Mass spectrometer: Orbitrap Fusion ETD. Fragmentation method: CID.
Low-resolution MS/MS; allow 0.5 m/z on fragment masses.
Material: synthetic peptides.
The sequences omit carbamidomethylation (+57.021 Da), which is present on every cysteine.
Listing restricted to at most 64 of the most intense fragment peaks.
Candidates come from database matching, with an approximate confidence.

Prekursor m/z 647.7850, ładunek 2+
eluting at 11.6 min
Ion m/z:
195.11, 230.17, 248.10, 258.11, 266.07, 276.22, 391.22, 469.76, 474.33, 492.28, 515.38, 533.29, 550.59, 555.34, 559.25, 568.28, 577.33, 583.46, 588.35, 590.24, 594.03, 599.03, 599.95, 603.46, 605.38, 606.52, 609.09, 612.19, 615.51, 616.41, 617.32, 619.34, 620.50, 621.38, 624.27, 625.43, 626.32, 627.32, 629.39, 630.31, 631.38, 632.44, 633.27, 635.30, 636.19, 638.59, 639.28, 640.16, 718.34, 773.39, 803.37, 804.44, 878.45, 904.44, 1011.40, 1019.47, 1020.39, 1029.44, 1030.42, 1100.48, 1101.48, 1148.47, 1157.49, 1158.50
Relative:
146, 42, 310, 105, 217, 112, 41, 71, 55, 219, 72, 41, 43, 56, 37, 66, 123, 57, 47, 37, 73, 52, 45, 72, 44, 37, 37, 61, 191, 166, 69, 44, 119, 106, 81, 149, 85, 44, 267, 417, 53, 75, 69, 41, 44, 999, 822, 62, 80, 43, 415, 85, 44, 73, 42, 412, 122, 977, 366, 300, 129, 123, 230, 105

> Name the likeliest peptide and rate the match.
HGAPEPEGEDEK
Posterior probability: 0.99
Lower-ranked matches: -

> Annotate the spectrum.
y2	276.22
y3	391.22
y5	577.33
y7	803.37
y9	1029.44
y9²⁺	515.38
y10	1100.48
y11	1157.49
b2	195.11
b3	266.07
b5	492.28
b7	718.34
b9	904.44
b10	1019.47
b11	1148.47
y2-H2O	258.11
y5-H2O	559.25
y9-H2O	1011.40
b3-H2O	248.10
b5-H2O	474.33
p-H2O²⁺	638.59
y7 iso1	804.44
b10 iso1	1020.39
y9 iso1	1030.42
y10 iso1	1101.48
y11 iso1	1158.50

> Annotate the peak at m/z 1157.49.
mz=1157.49; ion=y11; description=the last 11 residues (GAPEPEGEDEK), charge 1+